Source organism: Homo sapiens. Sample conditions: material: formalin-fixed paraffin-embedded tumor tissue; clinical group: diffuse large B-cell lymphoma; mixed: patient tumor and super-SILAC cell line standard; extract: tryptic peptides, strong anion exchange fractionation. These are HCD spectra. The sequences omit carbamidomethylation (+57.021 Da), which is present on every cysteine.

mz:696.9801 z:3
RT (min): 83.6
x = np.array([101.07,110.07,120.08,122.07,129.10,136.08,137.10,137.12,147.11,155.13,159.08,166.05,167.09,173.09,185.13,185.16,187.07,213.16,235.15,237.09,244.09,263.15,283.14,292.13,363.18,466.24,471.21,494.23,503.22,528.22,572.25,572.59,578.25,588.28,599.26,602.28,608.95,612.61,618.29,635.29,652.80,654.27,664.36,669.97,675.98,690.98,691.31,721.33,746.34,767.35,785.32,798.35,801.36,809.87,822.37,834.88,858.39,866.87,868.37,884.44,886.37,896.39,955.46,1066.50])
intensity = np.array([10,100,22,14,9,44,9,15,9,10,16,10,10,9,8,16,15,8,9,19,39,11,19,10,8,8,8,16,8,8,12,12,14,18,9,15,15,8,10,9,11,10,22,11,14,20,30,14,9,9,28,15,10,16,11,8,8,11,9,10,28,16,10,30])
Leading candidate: DAGLHCLELGHTGEAGPHAM[+15.9949]
Posterior probability: 0.99
Mods: oxidation on M20; Formula: C86H133N27O30S2; Monoisotopic mass: 2087.9153 Da; Share of listed intensity explained: 56%; Backbone bonds with an ion: 16 of 19; Order not fixed by the main ion series: D1-A2, L9-G10, G13-E14
Peak labels: [(110.07, "imm(H)"), (159.08, "a2"), (166.05, "y1"), (173.09, "y2-CH4SO"), (187.07, "b2"), (237.09, "y2"), (244.09, "b3"), (363.18, "int AGPH"), (466.24, "a5"), (471.21, "y4"), (494.23, "b5"), (503.22, "y10-H2O²⁺"), (528.22, "y5"), (599.26, "y6"), (602.28, "b11²⁺"), (652.80, "b12²⁺"), (654.27, "b6"), (690.98, "precursor-H2O³⁺"), (691.31, "precursor-NH3³⁺"), (721.33, "y8-CH4SO"), (767.35, "b7"), (785.32, "y8"), (798.35, "y15²⁺"), (809.87, "b16²⁺"), (834.88, "y16-CH4SO²⁺"), (858.39, "b17²⁺"), (866.87, "y16²⁺"), (868.37, "y9-H2O"), (886.37, "y9"), (896.39, "b8"), (1066.50, "b10")]